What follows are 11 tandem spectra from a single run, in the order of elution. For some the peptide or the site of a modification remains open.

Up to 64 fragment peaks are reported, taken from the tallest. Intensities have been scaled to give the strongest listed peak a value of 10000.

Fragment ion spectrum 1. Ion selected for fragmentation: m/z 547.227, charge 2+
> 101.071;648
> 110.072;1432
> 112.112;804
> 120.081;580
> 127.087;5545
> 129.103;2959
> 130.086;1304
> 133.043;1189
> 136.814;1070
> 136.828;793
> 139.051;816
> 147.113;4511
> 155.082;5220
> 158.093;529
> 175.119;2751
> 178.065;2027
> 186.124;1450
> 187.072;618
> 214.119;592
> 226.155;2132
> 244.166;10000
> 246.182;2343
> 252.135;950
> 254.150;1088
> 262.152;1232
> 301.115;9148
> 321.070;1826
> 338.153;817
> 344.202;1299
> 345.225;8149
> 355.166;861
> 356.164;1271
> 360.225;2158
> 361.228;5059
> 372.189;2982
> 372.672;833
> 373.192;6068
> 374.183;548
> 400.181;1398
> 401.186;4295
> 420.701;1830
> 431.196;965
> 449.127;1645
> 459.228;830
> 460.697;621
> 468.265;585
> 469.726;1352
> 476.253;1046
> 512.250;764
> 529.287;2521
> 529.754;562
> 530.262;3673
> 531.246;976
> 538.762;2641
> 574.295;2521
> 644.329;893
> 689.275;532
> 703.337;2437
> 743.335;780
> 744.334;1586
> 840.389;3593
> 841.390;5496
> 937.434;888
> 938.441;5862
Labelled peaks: [(147.113, "y1"), (244.166, "y2"), (531.246, "y5"), (644.329, "y6"), (321.070, "b2"), (449.127, "b3"), (129.103, "y1-H2O"), (130.086, "y1-NH3"), (226.155, "y2-H2O"), (133.043, "a1"), (101.071, "Q immonium")]
Match: C[+57.0215]C[+57.0215]QLDGDPK selected as M+1, 0.99

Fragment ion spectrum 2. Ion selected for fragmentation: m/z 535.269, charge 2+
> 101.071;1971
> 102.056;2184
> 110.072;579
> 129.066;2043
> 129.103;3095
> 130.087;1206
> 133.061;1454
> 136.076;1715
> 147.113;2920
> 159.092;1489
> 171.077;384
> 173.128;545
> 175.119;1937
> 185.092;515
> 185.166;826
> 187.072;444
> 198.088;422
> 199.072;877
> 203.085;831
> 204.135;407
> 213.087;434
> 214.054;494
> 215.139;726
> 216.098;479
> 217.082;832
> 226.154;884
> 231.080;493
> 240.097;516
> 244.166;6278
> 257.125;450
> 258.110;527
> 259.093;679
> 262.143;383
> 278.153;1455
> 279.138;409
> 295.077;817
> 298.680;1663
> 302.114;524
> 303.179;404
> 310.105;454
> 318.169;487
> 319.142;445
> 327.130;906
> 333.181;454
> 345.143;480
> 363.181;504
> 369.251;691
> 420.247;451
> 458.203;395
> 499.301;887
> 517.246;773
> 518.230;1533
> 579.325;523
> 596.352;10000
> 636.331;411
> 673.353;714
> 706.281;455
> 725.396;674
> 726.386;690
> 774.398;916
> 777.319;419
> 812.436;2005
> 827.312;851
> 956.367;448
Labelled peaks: [(175.119, "y1"), (303.179, "y2"), (499.301, "y4"), (596.352, "y5"), (298.680, "y5(2+)"), (725.396, "y6"), (812.436, "y7"), (129.066, "b2"), (258.110, "b3"), (345.143, "b4"), (579.325, "y5-NH3"), (240.097, "b3-H2O"), (327.130, "b4-H2O"), (101.071, "a2"), (102.056, "E immonium")]
Match: GAQ[+0.9840]SEPPVQR, 0.98

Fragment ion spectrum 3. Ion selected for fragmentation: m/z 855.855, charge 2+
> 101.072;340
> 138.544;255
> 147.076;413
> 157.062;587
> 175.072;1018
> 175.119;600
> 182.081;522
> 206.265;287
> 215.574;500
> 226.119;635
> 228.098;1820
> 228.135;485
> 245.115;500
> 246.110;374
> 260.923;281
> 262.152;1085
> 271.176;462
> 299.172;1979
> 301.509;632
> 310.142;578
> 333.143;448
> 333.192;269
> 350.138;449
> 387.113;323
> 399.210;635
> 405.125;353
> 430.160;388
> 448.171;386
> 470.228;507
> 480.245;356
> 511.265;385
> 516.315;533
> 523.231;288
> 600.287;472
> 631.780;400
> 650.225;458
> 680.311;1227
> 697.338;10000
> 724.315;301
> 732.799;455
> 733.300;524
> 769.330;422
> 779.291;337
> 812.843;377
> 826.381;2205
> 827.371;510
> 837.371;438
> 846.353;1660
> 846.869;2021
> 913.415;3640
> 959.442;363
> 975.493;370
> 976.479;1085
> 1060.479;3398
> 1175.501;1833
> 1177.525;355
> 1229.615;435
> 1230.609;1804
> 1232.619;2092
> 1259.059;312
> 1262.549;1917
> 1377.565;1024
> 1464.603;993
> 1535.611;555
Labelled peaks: [(175.119, "y1"), (262.152, "y2"), (399.210, "y3"), (600.287, "y5"), (697.338, "y6"), (826.381, "y7"), (913.415, "y8"), (1060.479, "y9"), (1175.501, "y10"), (1262.549, "y11"), (631.780, "y11(2+)"), (1377.565, "y12"), (1464.603, "y13"), (732.799, "y13(2+)"), (175.072, "b2"), (246.110, "b3"), (333.143, "b4"), (448.171, "b5"), (650.225, "b7"), (1535.611, "b15"), (680.311, "y6-NH3"), (157.062, "b2-H2O"), (228.098, "b3-H2O"), (430.160, "b5-H2O"), (779.291, "b8-H2O"), (147.076, "a2"), (846.353, "precursor-H2O(2+)"), (350.138, "int. SDF"), (405.125, "int. SDSD"), (523.231, "int. PSNHS"), (733.300, "y13(2+) iso1")]
Match: SSASDSDFSEPSNHSR selected as M+1, 0.99

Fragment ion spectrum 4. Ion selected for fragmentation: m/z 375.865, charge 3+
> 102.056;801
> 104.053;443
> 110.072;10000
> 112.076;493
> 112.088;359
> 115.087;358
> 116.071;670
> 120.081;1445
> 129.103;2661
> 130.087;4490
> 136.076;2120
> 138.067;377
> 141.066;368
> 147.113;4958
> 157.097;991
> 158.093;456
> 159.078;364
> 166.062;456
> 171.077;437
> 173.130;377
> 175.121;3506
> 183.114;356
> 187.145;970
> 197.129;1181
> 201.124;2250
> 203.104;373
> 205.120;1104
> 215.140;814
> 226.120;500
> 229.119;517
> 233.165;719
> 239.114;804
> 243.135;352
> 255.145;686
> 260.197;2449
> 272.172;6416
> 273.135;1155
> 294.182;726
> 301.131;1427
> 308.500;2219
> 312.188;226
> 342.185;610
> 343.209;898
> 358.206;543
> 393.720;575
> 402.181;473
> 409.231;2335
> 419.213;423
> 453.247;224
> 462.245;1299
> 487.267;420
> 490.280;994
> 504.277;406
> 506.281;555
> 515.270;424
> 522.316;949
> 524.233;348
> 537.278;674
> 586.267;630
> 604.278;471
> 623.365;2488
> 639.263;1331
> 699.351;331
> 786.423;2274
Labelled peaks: [(175.121, "y1"), (272.172, "y2"), (409.231, "y3"), (205.120, "y3(2+)"), (522.316, "y4"), (623.365, "y5"), (312.188, "y5(2+)"), (786.423, "y6"), (393.720, "y6(2+)"), (462.245, "y7(2+)"), (308.500, "y7(3+)"), (342.185, "y8(3+)"), (203.104, "b2"), (604.278, "b5"), (158.093, "y1-NH3"), (255.145, "y2-NH3"), (453.247, "y7-H2O(2+)"), (586.267, "b5-H2O"), (699.351, "b6-H2O"), (187.145, "int. TI-CO"), (197.129, "int. TI-H2O"), (215.140, "int. TI"), (239.114, "int. TH"), (273.135, "int. HY-CO"), (301.131, "int. HY"), (402.181, "int. THY"), (110.072, "H immonium"), (112.088, "R-NH3 immonium"), (136.076, "Y immonium")]
Match: TTHYTIHPR, 0.99

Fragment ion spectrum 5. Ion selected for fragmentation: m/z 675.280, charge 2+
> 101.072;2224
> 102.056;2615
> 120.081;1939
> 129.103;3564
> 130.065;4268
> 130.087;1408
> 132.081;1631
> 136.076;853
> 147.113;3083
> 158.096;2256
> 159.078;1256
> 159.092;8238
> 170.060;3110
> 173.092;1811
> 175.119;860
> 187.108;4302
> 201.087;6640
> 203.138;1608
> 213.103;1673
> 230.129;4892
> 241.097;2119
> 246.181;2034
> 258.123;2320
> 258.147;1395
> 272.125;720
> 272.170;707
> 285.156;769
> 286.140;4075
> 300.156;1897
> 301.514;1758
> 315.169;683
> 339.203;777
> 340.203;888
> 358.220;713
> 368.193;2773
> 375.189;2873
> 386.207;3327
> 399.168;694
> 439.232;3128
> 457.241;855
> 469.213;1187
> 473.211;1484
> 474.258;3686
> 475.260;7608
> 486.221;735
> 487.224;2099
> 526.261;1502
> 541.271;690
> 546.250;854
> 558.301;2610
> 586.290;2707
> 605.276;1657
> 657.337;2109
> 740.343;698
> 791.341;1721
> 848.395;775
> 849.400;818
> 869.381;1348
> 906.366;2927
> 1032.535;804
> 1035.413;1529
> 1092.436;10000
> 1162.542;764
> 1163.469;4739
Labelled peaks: [(147.113, "y1"), (246.181, "y2"), (605.276, "y5"), (791.341, "y6"), (906.366, "y7"), (1035.413, "y8"), (1092.436, "y9"), (1163.469, "y10"), (258.123, "b2"), (129.103, "y1-H2O"), (130.087, "y1-NH3"), (230.129, "a2"), (102.056, "E immonium"), (159.092, "W immonium")]
Match: WAGEDE[+57.0215]EDDVK, 0.65 / another sequence or form, 0.35

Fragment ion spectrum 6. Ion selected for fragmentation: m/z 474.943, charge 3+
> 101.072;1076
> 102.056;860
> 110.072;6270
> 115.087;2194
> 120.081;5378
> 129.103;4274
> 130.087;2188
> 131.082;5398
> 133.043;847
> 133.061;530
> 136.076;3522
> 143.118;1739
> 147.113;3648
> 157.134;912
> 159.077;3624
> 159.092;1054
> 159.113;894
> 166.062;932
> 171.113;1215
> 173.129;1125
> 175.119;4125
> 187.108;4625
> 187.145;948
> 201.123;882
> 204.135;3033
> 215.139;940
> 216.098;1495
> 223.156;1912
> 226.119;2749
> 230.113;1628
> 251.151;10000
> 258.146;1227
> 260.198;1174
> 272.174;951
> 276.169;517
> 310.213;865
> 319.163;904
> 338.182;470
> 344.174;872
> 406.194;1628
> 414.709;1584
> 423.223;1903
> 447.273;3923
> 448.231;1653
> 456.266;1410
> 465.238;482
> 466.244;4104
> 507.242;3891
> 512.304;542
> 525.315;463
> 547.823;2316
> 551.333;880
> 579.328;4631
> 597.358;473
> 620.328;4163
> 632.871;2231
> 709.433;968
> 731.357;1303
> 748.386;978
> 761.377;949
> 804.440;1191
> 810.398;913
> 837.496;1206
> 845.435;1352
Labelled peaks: [(147.113, "y1"), (260.198, "y2"), (159.113, "y3(2+)"), (525.315, "y5"), (709.433, "y7"), (837.496, "y8"), (512.304, "y9(2+)"), (547.823, "y10(2+)"), (597.358, "y11(2+)"), (632.871, "y12(2+)"), (159.077, "b2"), (230.113, "b3"), (129.103, "y1-H2O"), (130.087, "y1-NH3"), (131.082, "a2"), (101.072, "Q immonium"), (110.072, "H immonium")]
Match: SAAVAK[+58.0055]QALAHGLK, 0.75 / another sequence or form, 0.25

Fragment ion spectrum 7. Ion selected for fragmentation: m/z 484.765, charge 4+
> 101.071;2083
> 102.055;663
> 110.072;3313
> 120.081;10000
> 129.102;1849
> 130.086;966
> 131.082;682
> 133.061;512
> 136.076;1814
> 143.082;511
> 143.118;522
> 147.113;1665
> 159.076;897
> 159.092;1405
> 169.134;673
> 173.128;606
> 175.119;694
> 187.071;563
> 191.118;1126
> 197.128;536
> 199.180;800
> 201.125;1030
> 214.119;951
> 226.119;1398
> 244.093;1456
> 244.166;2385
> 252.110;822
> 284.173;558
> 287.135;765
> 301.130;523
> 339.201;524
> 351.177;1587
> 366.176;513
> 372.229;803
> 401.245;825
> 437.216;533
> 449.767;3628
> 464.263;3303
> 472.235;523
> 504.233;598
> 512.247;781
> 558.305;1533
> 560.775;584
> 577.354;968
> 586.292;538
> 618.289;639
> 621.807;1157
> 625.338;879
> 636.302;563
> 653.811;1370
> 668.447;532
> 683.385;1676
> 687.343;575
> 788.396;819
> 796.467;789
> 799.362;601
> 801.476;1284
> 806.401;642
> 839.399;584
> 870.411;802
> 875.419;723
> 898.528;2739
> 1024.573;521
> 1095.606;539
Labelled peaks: [(147.113, "y1"), (284.173, "y2"), (801.476, "y7"), (401.245, "y7(2+)"), (898.528, "y8"), (449.767, "y8(2+)"), (159.076, "b2"), (287.135, "b3"), (512.247, "b5"), (625.338, "b6"), (129.102, "y1-H2O"), (130.086, "y1-NH3"), (366.176, "b4-H2O"), (131.082, "a2"), (339.201, "int. PQL"), (101.071, "Q immonium"), (110.072, "H immonium")]
Match: SAQPQLADQVPPLGHLHK, 0.90

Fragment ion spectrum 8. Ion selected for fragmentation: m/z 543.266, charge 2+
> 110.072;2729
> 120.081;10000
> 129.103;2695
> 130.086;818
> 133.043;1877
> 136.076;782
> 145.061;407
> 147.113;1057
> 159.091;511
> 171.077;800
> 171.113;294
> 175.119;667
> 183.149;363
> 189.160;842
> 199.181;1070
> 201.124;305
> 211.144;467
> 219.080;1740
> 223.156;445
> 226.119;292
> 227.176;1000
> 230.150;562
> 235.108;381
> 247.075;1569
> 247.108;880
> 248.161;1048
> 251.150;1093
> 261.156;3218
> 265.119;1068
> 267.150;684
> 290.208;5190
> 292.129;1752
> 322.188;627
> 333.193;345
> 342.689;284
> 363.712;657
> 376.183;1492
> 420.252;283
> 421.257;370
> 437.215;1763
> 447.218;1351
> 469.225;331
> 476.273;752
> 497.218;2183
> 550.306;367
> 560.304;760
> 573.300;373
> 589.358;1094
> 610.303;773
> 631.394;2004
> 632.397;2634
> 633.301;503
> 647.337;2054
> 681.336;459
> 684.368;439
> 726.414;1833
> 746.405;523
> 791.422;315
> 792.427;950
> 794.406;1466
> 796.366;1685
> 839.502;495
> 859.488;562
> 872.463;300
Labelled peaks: [(147.113, "y1"), (261.156, "y2"), (376.183, "y3"), (447.218, "y4"), (560.304, "y5"), (647.337, "y6"), (794.406, "y7"), (145.061, "b2"), (292.129, "b3"), (129.103, "y1-H2O"), (130.086, "y1-NH3"), (120.081, "F immonium")]
Match: SGFFSIAN[+0.9840]NK, 0.95

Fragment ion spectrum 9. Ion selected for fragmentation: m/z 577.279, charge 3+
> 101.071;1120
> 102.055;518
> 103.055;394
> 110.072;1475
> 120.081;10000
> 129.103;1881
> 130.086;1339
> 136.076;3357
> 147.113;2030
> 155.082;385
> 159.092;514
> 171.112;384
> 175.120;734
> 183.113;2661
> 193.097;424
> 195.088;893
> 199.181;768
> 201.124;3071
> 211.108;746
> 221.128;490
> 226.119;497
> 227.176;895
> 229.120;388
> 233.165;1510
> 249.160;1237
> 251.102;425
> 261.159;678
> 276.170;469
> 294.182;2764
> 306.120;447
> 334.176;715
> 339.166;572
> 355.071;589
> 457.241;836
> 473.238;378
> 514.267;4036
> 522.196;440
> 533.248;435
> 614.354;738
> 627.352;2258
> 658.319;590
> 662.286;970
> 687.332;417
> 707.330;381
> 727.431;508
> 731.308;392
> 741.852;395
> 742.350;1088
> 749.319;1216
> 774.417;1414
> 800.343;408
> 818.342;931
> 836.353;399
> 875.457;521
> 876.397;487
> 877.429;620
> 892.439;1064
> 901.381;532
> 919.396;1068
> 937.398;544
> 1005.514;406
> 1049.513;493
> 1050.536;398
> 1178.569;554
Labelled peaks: [(147.113, "y1"), (294.182, "y2"), (457.241, "y3"), (514.267, "y4"), (627.352, "y5"), (774.417, "y6"), (875.457, "y7"), (1049.513, "y9"), (1178.569, "y10"), (658.319, "y11(2+)"), (229.120, "b2"), (129.103, "y1-H2O"), (130.086, "y1-NH3"), (276.170, "y2-H2O"), (473.238, "y8-NH3(2+)"), (741.852, "y13-H2O(2+)"), (742.350, "y13-NH3(2+)"), (211.108, "b2-H2O"), (339.166, "b3-H2O"), (533.248, "b5-H2O"), (662.286, "b6-H2O"), (749.319, "b7-H2O"), (836.353, "b8-H2O"), (937.398, "b9-H2O"), (102.055, "a1"), (201.124, "a2"), (171.112, "int. LG"), (195.088, "int. GH"), (233.165, "int. FL-CO"), (261.159, "int. FL"), (334.176, "int. LGY"), (101.071, "Q immonium"), (110.072, "H immonium"), (120.081, "F immonium"), (136.076, "Y immonium")]
Match: EVQGHESSTFLGYFK selected as M+1, 0.99

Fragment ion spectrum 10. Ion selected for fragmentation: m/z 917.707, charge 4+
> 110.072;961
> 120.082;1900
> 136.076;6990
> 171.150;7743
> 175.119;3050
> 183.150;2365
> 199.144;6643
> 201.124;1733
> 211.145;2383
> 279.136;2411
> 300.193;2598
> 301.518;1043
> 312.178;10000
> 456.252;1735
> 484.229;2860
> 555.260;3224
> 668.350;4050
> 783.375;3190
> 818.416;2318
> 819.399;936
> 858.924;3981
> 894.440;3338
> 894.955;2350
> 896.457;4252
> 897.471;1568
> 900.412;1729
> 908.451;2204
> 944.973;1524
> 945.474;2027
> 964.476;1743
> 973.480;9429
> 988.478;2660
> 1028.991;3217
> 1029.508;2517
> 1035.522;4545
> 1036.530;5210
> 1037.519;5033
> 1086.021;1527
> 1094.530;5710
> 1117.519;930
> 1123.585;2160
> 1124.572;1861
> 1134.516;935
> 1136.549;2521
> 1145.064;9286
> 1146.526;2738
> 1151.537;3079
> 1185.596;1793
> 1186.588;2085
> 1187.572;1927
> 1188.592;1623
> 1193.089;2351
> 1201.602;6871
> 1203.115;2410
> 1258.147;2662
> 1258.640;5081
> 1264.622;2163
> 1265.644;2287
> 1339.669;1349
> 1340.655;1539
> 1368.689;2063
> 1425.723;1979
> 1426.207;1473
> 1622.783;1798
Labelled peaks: [(175.119, "y1"), (312.178, "y2"), (484.229, "y4"), (555.260, "y5"), (668.350, "y6"), (783.375, "y7"), (896.457, "y8"), (1123.585, "y11"), (1265.644, "y13"), (858.924, "y18(2+)"), (894.440, "y19(2+)"), (944.973, "y20(2+)"), (973.480, "y21(2+)"), (1037.519, "y22(2+)"), (1094.530, "y23(2+)"), (1145.064, "y24(2+)"), (1201.602, "y25(2+)"), (1258.147, "y26(2+)"), (1339.669, "y27(2+)"), (199.144, "b2"), (300.193, "b3"), (988.478, "b11"), (1151.537, "b12"), (1264.622, "b13"), (1136.549, "b24(2+)"), (964.476, "y21-H2O(2+)"), (1028.991, "y22-NH3(2+)"), (1086.021, "y23-NH3(2+)"), (1193.089, "y25-NH3(2+)"), (456.252, "b5-H2O"), (1134.516, "b12-NH3"), (171.150, "a2"), (201.124, "int. VT"), (110.072, "H immonium"), (136.076, "Y immonium"), (945.474, "y20(2+) iso1"), (1258.640, "y26(2+) iso1")]
Match: VVTSSANSANGYILTNQGTAGGAHEAAGAVLDLAGDHR selected as M+2, 0.99

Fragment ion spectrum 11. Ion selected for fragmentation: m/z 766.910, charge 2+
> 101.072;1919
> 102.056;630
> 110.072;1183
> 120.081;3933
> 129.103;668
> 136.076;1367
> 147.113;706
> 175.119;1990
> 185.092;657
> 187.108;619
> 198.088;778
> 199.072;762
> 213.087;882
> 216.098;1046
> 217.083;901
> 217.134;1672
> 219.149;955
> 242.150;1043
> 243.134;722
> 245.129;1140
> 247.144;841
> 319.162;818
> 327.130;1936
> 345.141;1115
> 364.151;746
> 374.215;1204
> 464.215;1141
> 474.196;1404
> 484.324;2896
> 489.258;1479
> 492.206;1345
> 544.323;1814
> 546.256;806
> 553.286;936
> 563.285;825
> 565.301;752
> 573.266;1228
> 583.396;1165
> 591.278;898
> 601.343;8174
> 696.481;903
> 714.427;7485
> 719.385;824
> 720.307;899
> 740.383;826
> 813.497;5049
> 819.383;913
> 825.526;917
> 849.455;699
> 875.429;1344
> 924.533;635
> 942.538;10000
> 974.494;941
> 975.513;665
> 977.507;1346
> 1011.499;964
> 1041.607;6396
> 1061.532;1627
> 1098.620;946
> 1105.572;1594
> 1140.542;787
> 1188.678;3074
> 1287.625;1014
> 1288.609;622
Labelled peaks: [(175.119, "y1"), (374.215, "y4"), (544.323, "y6"), (601.343, "y7"), (714.427, "y8"), (813.497, "y9"), (942.538, "y10"), (1041.607, "y11"), (1188.678, "y12"), (216.098, "b3"), (345.141, "b4"), (492.206, "b5"), (591.278, "b6"), (819.383, "b8"), (924.533, "y10-H2O"), (198.088, "b3-H2O"), (327.130, "b4-H2O"), (474.196, "b5-H2O"), (573.266, "b6-H2O"), (101.072, "a2"), (464.215, "a5"), (563.285, "a6"), (199.072, "int. SE-H2O"), (217.083, "int. SE"), (219.149, "int. FV-CO"), (242.150, "int. IGA"), (247.144, "int. FV"), (364.151, "int. SEF"), (102.056, "E immonium"), (120.081, "F immonium")]
Match: AGSEFVEVIGGIGAAR, 0.50 / AGSEFVEVIGGLGAAR, 0.50
These differ only by I and L, which have the same mass.

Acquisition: Conditions of this sample: organism: Gallus gallus; fraction: high-pH fraction 7. Digestion: trypsin. Mass spectrometer Q Exactive, fragmentation HCD.